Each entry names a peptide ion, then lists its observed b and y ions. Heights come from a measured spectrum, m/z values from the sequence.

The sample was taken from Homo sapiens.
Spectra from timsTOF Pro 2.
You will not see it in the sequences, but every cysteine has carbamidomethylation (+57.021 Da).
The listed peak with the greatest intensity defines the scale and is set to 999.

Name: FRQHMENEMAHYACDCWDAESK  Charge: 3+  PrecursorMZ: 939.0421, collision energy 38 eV
771.293 775 y12^2
787.835 999 b12^2
895.361 840 y7
960.882 943 b15^2
1072.463 532 b8
1170.419 243 y9
1226.969 187 b19^2
1291.491 794 b20^2

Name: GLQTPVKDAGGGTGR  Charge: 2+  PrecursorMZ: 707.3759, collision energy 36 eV
299.171 946 b3
575.290 841 y7
690.317 539 y8
724.435 999 b7
818.411 670 y9
839.462 683 b8
917.480 342 y10
1014.533 118 y11
1081.564 868 b12
1115.580 986 y12

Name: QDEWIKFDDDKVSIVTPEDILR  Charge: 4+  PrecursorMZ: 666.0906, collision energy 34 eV
371.708 441 y6^2
373.135 610 b3
401.287 389 y3
422.232 487 y7^2
516.314 474 y4
645.357 389 y5
646.775 214 b10^2
672.299 169 b5
742.409 999 y6
803.873 506 b13^2
843.457 460 y7
942.525 175 y8
995.528 370 y17^2
1055.609 454 y9